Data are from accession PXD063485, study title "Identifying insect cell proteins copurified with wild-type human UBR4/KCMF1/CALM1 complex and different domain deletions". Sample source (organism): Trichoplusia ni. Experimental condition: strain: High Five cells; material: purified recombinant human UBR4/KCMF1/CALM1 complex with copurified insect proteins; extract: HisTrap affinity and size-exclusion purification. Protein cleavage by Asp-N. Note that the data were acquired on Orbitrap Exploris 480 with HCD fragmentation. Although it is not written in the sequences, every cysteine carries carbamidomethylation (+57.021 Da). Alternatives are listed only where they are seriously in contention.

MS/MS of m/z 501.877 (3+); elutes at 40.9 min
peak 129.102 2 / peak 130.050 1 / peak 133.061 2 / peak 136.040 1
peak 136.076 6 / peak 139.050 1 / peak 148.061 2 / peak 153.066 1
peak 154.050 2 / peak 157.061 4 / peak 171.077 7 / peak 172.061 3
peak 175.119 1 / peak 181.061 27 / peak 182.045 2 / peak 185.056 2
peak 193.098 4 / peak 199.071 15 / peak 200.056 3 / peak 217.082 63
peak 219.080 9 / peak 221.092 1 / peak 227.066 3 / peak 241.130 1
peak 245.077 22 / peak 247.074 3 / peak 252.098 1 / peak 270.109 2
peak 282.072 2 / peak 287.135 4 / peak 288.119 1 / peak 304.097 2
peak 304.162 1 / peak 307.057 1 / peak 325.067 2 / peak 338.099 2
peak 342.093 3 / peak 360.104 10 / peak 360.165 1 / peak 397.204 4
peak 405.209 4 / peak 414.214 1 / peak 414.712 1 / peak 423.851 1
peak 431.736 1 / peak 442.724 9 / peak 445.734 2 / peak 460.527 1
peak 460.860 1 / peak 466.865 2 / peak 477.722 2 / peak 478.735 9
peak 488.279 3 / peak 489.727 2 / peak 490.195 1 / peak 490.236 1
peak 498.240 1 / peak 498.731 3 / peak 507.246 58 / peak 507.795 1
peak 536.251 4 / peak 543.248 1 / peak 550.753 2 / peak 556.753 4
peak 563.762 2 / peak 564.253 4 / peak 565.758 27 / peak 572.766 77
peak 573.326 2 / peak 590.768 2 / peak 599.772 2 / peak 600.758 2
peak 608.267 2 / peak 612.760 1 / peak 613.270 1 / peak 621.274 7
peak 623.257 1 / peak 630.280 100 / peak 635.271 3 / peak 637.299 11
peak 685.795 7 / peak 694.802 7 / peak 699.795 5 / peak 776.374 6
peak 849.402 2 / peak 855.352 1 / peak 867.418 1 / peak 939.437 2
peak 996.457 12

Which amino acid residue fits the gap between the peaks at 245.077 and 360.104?
They sit 115.027 apart, and that matches aspartate (D) (residue mass 115.027).

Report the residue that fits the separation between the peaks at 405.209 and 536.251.
Measured gap 131.042 versus residue mass 131.040: a match to methionine (M).

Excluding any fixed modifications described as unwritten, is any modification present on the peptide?
None.

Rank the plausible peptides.
DEDMGYRTMTRE
Confidence: secure
Close rivals: none

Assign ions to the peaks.
130.050: y1-H2O+; 136.076: imm(Y); 148.061: y1+; 193.098: int GY-CO; 217.082: a2+; 219.080: int DM-CO; 221.092: int GY; 227.066: b2-H2O+; 245.077: b2+; 247.074: int DM; 287.135: y2-NH3+; 304.097: int DMG; 304.162: y2+; 342.093: b3-H2O+; 360.104: b3+; 397.204: y6++; 405.209: y3+; 478.735: y7++; 498.240: y8-H2O++; 498.731: y8-NH3++; 507.246: y8++; 536.251: y4+; 563.762: y9-H2O++; 564.253: y9-NH3++; 572.766: y9++; 621.274: y10-H2O++; 630.280: y10++; 637.299: y5+; 685.795: y11-H2O++; 694.802: y11++; 776.374: y6-NH3+; 939.437: y7-NH3+; 996.457: y8-NH3+

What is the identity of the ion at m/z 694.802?
Peak m/z 694.802 -> y11++: the last 11 residues (EDMGYRTMTRE), charge 2+.